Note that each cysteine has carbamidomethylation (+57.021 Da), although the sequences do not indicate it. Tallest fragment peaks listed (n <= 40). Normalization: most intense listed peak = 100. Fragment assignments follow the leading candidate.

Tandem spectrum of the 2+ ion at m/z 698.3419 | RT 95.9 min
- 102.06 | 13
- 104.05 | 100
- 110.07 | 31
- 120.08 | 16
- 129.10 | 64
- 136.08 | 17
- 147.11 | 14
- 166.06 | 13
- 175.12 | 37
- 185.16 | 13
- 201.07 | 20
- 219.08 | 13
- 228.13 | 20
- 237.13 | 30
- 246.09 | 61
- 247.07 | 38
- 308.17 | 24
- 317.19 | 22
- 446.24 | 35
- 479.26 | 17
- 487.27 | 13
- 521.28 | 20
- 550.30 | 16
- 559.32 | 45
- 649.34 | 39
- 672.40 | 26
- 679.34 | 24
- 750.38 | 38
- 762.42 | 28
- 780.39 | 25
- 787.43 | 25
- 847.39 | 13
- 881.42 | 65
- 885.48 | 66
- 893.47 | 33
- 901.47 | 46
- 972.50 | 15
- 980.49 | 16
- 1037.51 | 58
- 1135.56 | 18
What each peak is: 102.06 -> Imm-E, 104.05 -> Imm-M, 120.08 -> Imm-F, 129.10 -> y1-H2O, 147.11 -> y1, 246.09 -> b3, 479.26 -> y4, 679.34 -> y6, 750.38 -> y7, 881.42 -> y8, 980.49 -> y9, 1037.51 -> y10
Candidate: GGMLGVMAAENFAK
Assignment confidence: firm, 99%
Competing matches: none
Modified residues: none
Molecular formula: C60H98N16O18S2
Calculated mass: 1394.6686 Da
Bonds covered: 8 of 13
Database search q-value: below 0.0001
Measured neutral mass: 1394.669 Da
Order not fixed by the main ion series: G1-M3, A9-E10, N11-A13

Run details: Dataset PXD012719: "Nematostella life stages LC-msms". Sample source (organism): Nematostella vectensis. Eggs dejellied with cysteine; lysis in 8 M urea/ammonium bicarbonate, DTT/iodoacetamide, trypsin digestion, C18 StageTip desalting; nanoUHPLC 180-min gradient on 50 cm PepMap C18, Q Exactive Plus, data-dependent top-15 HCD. Protein digestion was performed with trypsin. Fragmentation: HCD.